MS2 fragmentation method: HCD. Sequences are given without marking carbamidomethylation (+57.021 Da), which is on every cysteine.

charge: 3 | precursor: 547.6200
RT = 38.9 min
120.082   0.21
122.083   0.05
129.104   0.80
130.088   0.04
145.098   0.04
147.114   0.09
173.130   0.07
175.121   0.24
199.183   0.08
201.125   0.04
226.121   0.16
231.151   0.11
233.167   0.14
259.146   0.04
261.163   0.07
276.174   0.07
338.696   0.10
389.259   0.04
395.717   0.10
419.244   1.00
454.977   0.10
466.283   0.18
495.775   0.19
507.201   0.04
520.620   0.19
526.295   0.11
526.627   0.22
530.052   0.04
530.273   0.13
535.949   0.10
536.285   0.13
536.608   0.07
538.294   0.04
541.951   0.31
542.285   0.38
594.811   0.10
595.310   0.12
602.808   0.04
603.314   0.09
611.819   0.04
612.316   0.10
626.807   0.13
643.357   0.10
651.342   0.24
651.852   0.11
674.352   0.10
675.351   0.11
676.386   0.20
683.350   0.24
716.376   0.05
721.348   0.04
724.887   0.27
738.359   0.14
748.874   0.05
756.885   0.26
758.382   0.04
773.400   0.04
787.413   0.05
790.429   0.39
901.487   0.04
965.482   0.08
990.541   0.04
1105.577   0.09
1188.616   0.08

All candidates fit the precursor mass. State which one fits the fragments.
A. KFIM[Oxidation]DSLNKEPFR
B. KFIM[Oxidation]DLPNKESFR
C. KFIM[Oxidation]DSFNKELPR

Option A. b and y ions with a match: 18 for A, 10 for B and 11 for C.

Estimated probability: 90%
Marked peaks:
120.082  immonium F
173.130  int. SL-CO
175.121  y1
201.125  int. SL
233.167  int. FI-CO
259.146  b2-NH3
261.163  int. FI
276.174  b2
338.696  y5++
389.259  b3
395.717  y6++
419.244  y3
495.775  y8++
526.295  p-CH4SO+++
530.273  y4-H2O
536.285  b4
538.294  b9-H2O++
541.951  p-NH3+++
542.285  p-NH3+++ 13C
594.811  y10-CH4SO++
595.310  y10-CH4SO++ 13C
602.808  b10-H2O++
611.819  b10++
626.807  y10++
651.342  b11-H2O++
674.352  y11-H2O++
676.386  y5
683.350  y11++
724.887  y12-CH4SO++
738.359  b6
756.885  y12++
773.400  y6-NH3
790.429  y6
901.487  b8-CH4SO
965.482  b8
990.541  y8
1105.577  y9
1188.616  y10-CH4SO